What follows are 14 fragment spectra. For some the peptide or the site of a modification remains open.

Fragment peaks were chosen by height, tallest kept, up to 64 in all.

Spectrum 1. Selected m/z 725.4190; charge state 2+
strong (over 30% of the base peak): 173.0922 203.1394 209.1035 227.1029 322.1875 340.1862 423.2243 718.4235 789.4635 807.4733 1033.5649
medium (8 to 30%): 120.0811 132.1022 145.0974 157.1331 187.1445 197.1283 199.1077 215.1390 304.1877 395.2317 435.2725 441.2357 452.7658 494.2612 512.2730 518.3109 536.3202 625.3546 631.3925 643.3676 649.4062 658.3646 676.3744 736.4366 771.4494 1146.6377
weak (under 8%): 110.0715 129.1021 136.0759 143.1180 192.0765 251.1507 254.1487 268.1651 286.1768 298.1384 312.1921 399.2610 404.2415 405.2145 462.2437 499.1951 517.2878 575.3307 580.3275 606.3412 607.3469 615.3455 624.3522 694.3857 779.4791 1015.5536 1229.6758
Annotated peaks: y1 +L 132.1022, y2 +A 203.1394, y3 +T 304.1877, y6 +PEL 643.3676, b2 +AH 209.1035, b3 +L 322.1875, b4 +L 435.2725, b5 +T 536.3202, b6 +L 649.4062, b7 +S 736.4366, b8 +A 807.4733, b8++ 404.2415, b9++ +P 452.7658, b10 +E 1033.5649, b10++ 517.2878, b12++ +LT 624.3522, y3-H2O 286.1768, y4-H2O 399.2610, y6-H2O 625.3546, b5-H2O 518.3109, b6-H2O 631.3925, b7-H2O 718.4235, b8-H2O 789.4635, b8-H2O++ 395.2317, b12-H2O++ 615.3455, a8 779.4791, internal-TA-CO 145.0974, internal-TA 173.0922, internal-LT-CO 187.1445, internal-LT-H2O 197.1283, internal-PE-CO 199.1077, internal-LT 215.1390, internal-PE 227.1029, internal-HL 251.1507, internal-APE 298.1384, internal-PEL 340.1862, internal-PELT 441.2357, internal-PELTA 512.2730, imm(H) 110.0715
Candidates, best first:
- AHLLTLSAPELTAL (0.99)
Calculated mass: 1448.8239 Da
Neutral mass: 1448.823 Da

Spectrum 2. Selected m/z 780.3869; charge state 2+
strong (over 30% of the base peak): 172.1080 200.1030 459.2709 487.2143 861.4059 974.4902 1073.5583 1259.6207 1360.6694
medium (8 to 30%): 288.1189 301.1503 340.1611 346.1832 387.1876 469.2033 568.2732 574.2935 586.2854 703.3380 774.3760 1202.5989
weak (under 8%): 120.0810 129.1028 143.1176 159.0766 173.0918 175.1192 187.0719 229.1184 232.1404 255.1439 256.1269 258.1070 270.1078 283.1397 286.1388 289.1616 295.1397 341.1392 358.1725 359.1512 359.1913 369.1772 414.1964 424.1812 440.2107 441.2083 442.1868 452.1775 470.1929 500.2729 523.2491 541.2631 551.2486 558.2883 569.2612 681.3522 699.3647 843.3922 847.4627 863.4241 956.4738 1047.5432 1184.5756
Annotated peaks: y1 +R 175.1192, y2 +G 232.1404, y3 +G 289.1616, y4 +G 346.1832, y5 +L 459.2709, y6 +D 574.2935, y7 +E 703.3380, y8 +A 774.3760, y9 +S 861.4059, y10 +I 974.4902, y11 +V 1073.5583, y12 +E 1202.5989, y13 +G 1259.6207, y14 +T 1360.6694, b2 +(cam)-AA 200.1030, b3 +T 301.1503, b4 +G 358.1725, b5 +E 487.2143, b6 +V 586.2854, b7 +I 699.3647, y9-H2O 843.3922, y10-H2O 956.4738, b3-H2O 283.1397, b4-H2O 340.1611, b5-H2O 469.2033, b6-H2O 568.2732, b7-H2O 681.3522, a2 172.1080, a6 558.2883, internal-TG 159.0766, internal-AT 173.0918, internal-GE 187.0719, internal-EV 229.1184, internal-TGE-H2O 270.1078, internal-GEV 286.1388, internal-TGE 288.1189, internal-TGEV 387.1876
Candidates, best first:
- (cam)-AATGEVISAEDLGGGR (0.30)
Neutral mass: 1558.759 Da

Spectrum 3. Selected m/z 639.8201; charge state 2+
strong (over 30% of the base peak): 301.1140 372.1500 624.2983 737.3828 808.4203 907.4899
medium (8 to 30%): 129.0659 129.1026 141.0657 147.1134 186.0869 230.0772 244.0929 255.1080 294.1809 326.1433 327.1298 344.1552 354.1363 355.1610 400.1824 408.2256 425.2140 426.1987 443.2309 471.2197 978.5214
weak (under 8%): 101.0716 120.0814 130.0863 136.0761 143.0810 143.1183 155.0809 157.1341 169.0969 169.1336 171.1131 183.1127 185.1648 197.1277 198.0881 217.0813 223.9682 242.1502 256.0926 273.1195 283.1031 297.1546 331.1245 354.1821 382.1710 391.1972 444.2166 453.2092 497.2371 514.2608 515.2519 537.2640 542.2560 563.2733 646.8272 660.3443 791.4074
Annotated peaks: y1 +K 147.1134, y2 +F 294.1809, y3 +N 408.2256, y4 +E 537.2640, y5 +S 624.2983, y6 +L 737.3828, y7 +A 808.4203, y8 +V 907.4899, y9 +A 978.5214, b2 +AG 129.0659, b3 +G 186.0869, b4 +D 301.1140, b5 +A 372.1500, b6 +V 471.2197, b7 +A 542.2560, y1-H2O 129.1026, y1-NH3 130.0863, y3-NH3 391.1972, b4-H2O 283.1031, b5-H2O 354.1363, b6-H2O 453.2092, a2 101.0716, a4 273.1195, a5 344.1552, a7 514.2608, internal-AV-CO 143.1183, internal-AV 171.1131, internal-SE 217.0813, internal-GGD 230.0772, internal-AVA 242.1502, internal-EN 244.0929, internal-SEN 331.1245, imm(F) 120.0814
Candidates, best first:
- AGGDAVALSENFK (0.99)
Calculated mass: 1277.6252 Da
Neutral mass: 1277.626 Da

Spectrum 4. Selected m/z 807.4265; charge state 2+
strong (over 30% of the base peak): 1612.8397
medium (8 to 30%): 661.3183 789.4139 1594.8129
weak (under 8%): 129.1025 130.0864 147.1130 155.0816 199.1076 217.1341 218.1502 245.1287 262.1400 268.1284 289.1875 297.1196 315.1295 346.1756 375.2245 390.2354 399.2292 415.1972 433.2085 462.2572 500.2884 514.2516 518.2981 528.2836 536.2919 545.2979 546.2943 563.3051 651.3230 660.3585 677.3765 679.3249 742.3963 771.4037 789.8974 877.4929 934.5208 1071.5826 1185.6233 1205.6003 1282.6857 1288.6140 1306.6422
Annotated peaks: y1 +K 147.1130, y2 +A 218.1502, y3 +A 289.1875, y4 +T 390.2354, y7 +SSI 677.3765, y9 +SL 877.4929, y10 +G 934.5208, y11 +H 1071.5826, y11++ 536.2919, y12 +N 1185.6233, y15++ +GQL 742.3963, b3 +EGQ 315.1295, y1-H2O 129.1025, y1-NH3 130.0864, y7-NH3 660.3585, b3-H2O 297.1196, b12-H2O 1205.6003, b13-H2O 1306.6422, prec 1612.8397
Candidates, best first:
- EGQLNHGSLSSITAAK at M+1 (0.90)
Calculated mass: 1611.8216 Da
Neutral mass: 1612.838 Da (M+1 peak)

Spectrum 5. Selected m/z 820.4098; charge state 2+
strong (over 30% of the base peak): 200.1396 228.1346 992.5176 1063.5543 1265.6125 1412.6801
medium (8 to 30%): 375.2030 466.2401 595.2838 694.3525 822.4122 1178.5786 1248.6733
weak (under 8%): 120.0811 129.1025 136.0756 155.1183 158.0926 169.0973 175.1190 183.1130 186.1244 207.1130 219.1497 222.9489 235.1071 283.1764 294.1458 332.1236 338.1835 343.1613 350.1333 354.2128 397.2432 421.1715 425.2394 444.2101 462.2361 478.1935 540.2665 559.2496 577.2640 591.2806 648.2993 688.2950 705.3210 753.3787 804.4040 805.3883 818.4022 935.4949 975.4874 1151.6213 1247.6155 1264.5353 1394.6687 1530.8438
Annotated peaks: y1 +R 175.1190, y2 +Y 338.1835, y3 +Q 466.2401, y4 +E 595.2838, y5 +V 694.3525, y6 +Q 822.4122, y7 +L 935.4949, y8 +G 992.5176, y9 +A 1063.5543, y10 +D 1178.5786, y11 +S 1265.6125, y12 +F 1412.6801, b2 +(cam)-AV 228.1346, b3 +F 375.2030, b4 +S 462.2361, b5 +D 577.2640, b6 +A 648.2993, b7 +G 705.3210, b8 +L 818.4022, y1-NH3 158.0926, y6-H2O 804.4040, y6-NH3 805.3883, y8-NH3 975.4874, y12-H2O 1394.6687, b5-H2O 559.2496, a2 200.1396, internal-FS-CO 207.1130, internal-FS 235.1071, internal-FSD-H2O 332.1236, internal-FSD 350.1333, internal-EQY 421.1715, imm(F) 120.0811, imm(Y) 136.0756
Candidates, best first:
- (cam)-AVFSDAGLQVEQYR (0.65)
Neutral mass: 1638.805 Da

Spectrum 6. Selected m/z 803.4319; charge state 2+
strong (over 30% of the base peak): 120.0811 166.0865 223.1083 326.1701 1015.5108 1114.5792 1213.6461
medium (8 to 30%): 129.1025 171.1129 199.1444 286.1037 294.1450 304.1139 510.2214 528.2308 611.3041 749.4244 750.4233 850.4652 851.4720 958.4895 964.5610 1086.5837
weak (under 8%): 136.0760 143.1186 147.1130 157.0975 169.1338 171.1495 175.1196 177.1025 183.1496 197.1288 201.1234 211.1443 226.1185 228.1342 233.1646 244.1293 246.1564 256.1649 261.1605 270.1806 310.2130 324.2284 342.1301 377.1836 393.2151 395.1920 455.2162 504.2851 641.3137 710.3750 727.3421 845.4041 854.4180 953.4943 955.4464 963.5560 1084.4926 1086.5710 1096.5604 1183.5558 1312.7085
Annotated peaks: y1 +F 166.0865, y2 +G 223.1083, y3 +A 294.1450, y4 +V 393.2151, b2 +FL 261.1605, b4 +DK 504.2851, b7 +PED 845.4041, b8 +I 958.4895, b9 +G 1015.5108, b10 +V 1114.5792, b11 +V 1213.6461, b12 +V 1312.7085, b10-H2O 1096.5604, a2 233.1646, a10 1086.5837, internal-GV-CO 129.1025, internal-IG-CO 143.1186, internal-GV 157.0975, internal-IG 171.1129, internal-VV-CO 171.1495, internal-VV 199.1444, internal-VAG 228.1342, internal-DK 244.1293, internal-GVV 256.1649, internal-IGV 270.1806, internal-PED 342.1301, internal-PEDI 455.2162, internal-PEDIGV 611.3041, imm(F) 120.0811
Candidates, best first:
- FLDKPEDIGVVVAGF (0.99)
Calculated mass: 1604.8450 Da
Neutral mass: 1604.849 Da

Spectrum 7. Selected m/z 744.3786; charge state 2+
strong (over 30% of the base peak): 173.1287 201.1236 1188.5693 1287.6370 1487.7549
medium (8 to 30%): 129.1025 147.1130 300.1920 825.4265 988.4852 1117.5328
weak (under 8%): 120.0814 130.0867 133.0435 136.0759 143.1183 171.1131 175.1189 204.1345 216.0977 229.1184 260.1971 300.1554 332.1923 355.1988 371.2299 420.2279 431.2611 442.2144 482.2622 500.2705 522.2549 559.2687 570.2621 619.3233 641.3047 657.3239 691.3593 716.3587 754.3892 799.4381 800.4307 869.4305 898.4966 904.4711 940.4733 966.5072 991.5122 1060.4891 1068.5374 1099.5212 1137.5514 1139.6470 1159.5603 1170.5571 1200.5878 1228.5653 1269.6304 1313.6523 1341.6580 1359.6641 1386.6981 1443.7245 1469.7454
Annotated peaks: no ion series assigned
Candidates, best first: no peptide assigned
Neutral mass: 1486.743 Da

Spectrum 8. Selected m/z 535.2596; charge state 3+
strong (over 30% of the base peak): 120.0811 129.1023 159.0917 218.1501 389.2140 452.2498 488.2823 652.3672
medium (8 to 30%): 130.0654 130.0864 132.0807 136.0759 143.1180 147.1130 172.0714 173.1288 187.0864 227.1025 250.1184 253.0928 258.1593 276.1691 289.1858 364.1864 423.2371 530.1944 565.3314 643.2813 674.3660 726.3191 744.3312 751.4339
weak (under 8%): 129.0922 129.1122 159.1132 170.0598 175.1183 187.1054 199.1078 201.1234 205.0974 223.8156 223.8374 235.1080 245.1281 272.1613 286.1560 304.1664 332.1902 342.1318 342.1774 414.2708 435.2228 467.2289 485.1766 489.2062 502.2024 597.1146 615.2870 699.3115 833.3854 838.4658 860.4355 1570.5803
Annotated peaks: y1 +K 147.1130, y2 +A 218.1501, y3 +N 332.1902, y4 +G 389.2140, y5 +V 488.2823, y6 +W 674.3660, y7 +W 860.4355, b4 530.1944, b5 +I 643.2813, b6 +T 744.3312, y1-H2O 129.1023, y1-NH3 130.0864, y2-NH3 201.1234, b6-H2O 726.3191, a2 250.1184, a4 502.2024, a5 615.2870, internal-GN 172.0714, internal-DH 253.0928, internal-WV-CO 258.1593, internal-WV 286.1560, internal-VGNA 342.1774, imm(Y) 136.0759, imm(W) 159.0917
Candidates, best first:
- (cam)-GYDHITWWVGNAK (0.65)
- GYDH(cam)ITWWVGNAK (0.10)
Neutral mass: 1602.757 Da

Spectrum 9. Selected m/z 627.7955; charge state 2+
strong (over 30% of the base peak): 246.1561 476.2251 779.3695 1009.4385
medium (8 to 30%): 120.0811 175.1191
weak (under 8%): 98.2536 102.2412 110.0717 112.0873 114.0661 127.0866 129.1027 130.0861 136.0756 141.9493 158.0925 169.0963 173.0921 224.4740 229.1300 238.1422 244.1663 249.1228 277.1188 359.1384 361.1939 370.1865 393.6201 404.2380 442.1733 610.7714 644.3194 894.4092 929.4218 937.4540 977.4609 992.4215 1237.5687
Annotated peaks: y1 +R 175.1191, y2 +A 246.1561, y7 779.3695, b3 +(cam)-RFD 476.2251, b5 +PA 644.3194, b7 +YS 894.4092, b8 +D 1009.4385, y1-NH3 158.0925, y2-NH3 229.1300, internal-PA 169.0963, imm(R-NH3) 112.0873, imm(F) 120.0811, imm(Y) 136.0756
Candidates, best first:
- (cam)-RFDPAYSDAR (0.60)
- RFD(cam)PAYSDAR (0.05)
Neutral mass: 1253.576 Da

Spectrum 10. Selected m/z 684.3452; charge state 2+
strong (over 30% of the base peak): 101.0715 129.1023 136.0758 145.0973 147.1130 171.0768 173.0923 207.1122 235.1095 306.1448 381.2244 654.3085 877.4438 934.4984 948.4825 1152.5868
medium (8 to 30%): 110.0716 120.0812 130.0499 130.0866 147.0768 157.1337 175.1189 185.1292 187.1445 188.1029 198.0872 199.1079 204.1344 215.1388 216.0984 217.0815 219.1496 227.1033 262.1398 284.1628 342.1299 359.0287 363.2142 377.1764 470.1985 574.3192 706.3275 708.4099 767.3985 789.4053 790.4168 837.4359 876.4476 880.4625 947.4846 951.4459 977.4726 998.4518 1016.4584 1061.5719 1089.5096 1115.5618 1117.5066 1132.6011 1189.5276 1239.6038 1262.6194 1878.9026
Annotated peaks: y1 +K 147.1130, y6 654.3085, y7 +L 767.3985, y8 +I 880.4625, y12 1152.5868, y13 +S 1239.6038, b2 +(cam)-AS 216.0984, y1-H2O 129.1023, y1-NH3 130.0866, b2-H2O 198.0872, b6-H2O 470.1985, a1 101.0715, a2 188.1029, imm(Y) 136.0758
Candidates, best first:
- (cam)-ASGGGTILGGTYEK (0.35)
Neutral mass: 1366.676 Da

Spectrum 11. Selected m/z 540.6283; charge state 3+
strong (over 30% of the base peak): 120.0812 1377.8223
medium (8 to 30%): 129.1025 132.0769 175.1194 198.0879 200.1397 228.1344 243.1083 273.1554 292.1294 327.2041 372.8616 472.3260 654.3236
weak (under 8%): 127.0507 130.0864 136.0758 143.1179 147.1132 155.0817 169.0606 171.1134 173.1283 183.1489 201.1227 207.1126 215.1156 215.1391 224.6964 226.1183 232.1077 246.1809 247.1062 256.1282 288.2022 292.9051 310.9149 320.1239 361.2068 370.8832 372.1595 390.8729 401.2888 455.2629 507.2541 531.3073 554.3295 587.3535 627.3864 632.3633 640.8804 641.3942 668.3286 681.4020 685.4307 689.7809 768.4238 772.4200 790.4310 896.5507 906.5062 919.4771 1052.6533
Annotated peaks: y1 +K 147.1132, y2 +V 246.1809, y3 +D 361.2068, y5 +GI 531.3073, y6 +T 632.3633, y8 +GT 790.4310, y9 +E 919.4771, b2 +(cam)-AV 228.1344, b3 +V 327.2041, b4 +Q 455.2629, b5 +V 554.3295, y1-H2O 129.1025, y1-NH3 130.0864, y8-H2O 772.4200, a2 200.1397, imm(F) 120.0812
Candidates, best first:
- (cam)-AVVQVFEGTTGIDVK (0.75)
Neutral mass: 1618.863 Da

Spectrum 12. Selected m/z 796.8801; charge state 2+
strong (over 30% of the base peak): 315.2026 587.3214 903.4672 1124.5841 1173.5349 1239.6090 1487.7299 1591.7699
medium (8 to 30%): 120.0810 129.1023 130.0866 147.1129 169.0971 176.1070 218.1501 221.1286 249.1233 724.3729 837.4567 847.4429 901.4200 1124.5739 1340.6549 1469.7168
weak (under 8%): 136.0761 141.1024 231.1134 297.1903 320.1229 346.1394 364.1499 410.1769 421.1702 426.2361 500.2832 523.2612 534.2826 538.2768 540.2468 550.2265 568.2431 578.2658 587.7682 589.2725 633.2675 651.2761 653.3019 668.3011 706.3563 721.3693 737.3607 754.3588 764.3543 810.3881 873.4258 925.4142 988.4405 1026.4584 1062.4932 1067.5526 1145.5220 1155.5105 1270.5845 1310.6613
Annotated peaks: no ion series assigned
Candidates, best first: no reliable match
Neutral mass: 1591.746 Da

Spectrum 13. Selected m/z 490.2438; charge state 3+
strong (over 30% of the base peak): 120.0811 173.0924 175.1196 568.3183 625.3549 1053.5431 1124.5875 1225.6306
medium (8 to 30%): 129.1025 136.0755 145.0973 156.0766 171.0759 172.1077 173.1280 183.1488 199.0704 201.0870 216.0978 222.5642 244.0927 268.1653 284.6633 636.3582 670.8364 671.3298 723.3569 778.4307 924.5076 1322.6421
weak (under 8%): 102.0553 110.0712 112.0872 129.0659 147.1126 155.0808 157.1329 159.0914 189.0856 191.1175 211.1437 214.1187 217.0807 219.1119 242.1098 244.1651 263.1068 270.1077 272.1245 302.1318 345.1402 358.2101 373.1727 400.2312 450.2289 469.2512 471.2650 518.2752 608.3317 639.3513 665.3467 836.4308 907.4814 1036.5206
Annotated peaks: y1 +R 175.1196, y4 +FFR 625.3549, y7 +ALD 924.5076, y8 +E 1053.5431, y9 +A 1124.5875, y10 +T 1225.6306, y11++ +D 670.8364, b1 +(cam)-A 129.0659, b2 +D 244.0927, b3 +T 345.1402, y4-NH3 608.3317, y5-NH3 723.3569, y6-NH3 836.4308, y7-NH3 907.4814, y8-NH3 1036.5206, y8-H2O++ 518.2752, y11-H2O 1322.6421, a2 216.0978, internal-TA-CO 145.0973, internal-TA-H2O 155.0808, internal-TA 173.0924, internal-DT-CO 189.0856, internal-DT-H2O 199.0704, internal-AE 201.0870, internal-DT 217.0807, internal-AEA 272.1245, internal-TAEA 373.1727, imm(E) 102.0553, imm(R-NH3) 112.0872, imm(F) 120.0811
Candidates, best first:
- (cam)-ADTAEALDFFRR (0.85)
Calculated mass: 1467.7106 Da
Neutral mass: 1467.710 Da

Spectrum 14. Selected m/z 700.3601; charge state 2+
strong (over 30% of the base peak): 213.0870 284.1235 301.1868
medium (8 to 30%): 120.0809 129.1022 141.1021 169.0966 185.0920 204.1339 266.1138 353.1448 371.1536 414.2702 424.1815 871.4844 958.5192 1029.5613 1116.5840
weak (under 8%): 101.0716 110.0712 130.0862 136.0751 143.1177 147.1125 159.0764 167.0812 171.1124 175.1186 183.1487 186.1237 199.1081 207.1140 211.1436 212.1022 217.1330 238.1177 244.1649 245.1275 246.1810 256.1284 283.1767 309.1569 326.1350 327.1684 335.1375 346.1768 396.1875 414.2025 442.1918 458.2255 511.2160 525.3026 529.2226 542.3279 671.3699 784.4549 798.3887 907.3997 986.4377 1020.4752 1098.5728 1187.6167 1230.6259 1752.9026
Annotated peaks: no ion series assigned
Candidates, best first: none found
Neutral mass: 1398.706 Da

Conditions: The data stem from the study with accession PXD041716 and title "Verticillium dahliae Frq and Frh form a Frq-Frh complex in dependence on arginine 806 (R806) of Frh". The sample originates from Verticillium dahliae JR2. Digestion enzyme: trypsin. Note that the instrument was Q Exactive HF. Fragment peaks have been charge-reduced to 1+ wherever their charge could be determined.